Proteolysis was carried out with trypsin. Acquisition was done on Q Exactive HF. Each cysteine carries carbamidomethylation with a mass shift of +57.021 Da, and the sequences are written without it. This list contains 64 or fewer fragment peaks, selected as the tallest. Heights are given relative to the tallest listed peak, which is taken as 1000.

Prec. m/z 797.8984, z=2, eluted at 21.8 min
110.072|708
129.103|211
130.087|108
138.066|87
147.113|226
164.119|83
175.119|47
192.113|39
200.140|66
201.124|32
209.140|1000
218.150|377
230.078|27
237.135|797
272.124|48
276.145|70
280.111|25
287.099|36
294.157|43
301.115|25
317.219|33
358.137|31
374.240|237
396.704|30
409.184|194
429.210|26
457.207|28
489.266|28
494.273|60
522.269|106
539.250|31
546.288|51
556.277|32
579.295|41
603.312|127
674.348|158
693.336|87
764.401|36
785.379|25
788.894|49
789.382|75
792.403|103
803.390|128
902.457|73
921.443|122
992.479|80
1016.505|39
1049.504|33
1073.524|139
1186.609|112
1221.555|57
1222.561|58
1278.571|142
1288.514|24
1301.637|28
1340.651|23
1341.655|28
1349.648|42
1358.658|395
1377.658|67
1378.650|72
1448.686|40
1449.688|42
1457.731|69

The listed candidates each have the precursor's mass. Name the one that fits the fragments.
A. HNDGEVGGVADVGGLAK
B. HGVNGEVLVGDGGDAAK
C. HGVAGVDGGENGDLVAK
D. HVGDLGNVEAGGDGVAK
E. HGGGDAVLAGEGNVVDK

Best fit: D
For the b and y ions, the match counts are 5 for A, 10 for B, 11 for C, 30 for D and 3 for E.

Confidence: 99%
Marked peaks:
ion	m/z
y1	147.113
y2	218.150
y3	317.219
y4	374.240
y5	489.266
y6	546.288
y7	603.312
y8	674.348
y9	803.390
y10	902.457
y11	1016.505
y12	1073.524
y13	1186.609
y14	1301.637
y15	1358.658
y16	1457.731
b2	237.135
b3	294.157
b4	409.184
b5	522.269
b6	579.295
b7	693.336
b8	792.403
b8++	396.704
b9	921.443
b10	992.479
b11	1049.504
b13	1221.555
b14	1278.571
b16	1448.686
y1-H2O	129.103
y1-NH3	130.087
y2-H2O	200.140
y2-NH3	201.124
y9-H2O	785.379
y15-H2O	1340.651
b3-H2O	276.145
a2	209.140
a5	494.273
precursor-H2O++	788.894
precursor-NH3++	789.382
int. GGD	230.078
int. VGD	272.124
int. GGDG	287.099
int. AGGD	301.115
imm. H	110.072
b13 M+1	1222.561
y15-H2O M+1	1341.655
b16 M+1	1449.688